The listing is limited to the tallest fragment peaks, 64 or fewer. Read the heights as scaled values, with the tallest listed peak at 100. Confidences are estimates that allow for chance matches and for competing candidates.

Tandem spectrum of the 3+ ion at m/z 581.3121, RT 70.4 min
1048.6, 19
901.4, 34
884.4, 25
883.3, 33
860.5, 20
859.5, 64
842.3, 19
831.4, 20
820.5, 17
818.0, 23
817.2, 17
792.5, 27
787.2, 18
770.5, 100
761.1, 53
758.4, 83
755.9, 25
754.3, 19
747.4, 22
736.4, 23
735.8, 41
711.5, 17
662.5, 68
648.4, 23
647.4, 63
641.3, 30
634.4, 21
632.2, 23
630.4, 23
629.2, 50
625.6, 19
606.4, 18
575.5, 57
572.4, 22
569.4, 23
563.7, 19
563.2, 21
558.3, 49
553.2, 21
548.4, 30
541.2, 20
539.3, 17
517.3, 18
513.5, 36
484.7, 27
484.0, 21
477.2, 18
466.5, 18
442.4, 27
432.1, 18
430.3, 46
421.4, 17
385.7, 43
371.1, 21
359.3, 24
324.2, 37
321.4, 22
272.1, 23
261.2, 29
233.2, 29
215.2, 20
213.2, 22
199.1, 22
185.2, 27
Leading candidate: DRLQQELTEAQAALR
Match confidence: almost certain, 99%
Next best: none in contention
Modifications: none
Chemical formula: C72H124N24O26
Calculated mass: 1740.9119 Da
Precursor error: +1.5 ppm
Cleavages seen: 10 of 14
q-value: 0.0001
Protein's organism: Mus musculus
Precursor neutral mass: 1740.914 Da
Residues whose order the peaks leave open: D1-R2, L3-Q4, A13-R15
Annotated peaks: 359.3 -> y3, 430.3 -> y4, 558.3 -> y5, 629.2 -> y6, 758.4 -> y7, 859.5 -> y8, 735.8 -> y13++, 272.1 -> b2, 513.5 -> b4, 641.3 -> b5, 321.4 -> b5++, 770.5 -> b6, 385.7 -> b6++, 883.3 -> b7, 442.4 -> b7++, 541.2 -> y5-NH3, 548.4 -> b9-H2O++, 575.5 -> precursor-H2O+++, 860.5 -> y8 isotope

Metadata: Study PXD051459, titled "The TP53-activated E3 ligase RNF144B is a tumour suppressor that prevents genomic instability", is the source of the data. Species of origin: Mus musculus. The sample: material: oncogene-expressing (E1A, HRas G12V) mouse embryonic fibroblasts; genotype: Rnf144b knockdown (shRNA); medium: DMEM with 10% FBS. For digestion, trypsin was used. Measured on Orbitrap Eclipse (HCD). Fragment masses are of low resolution, good to about 0.5 m/z.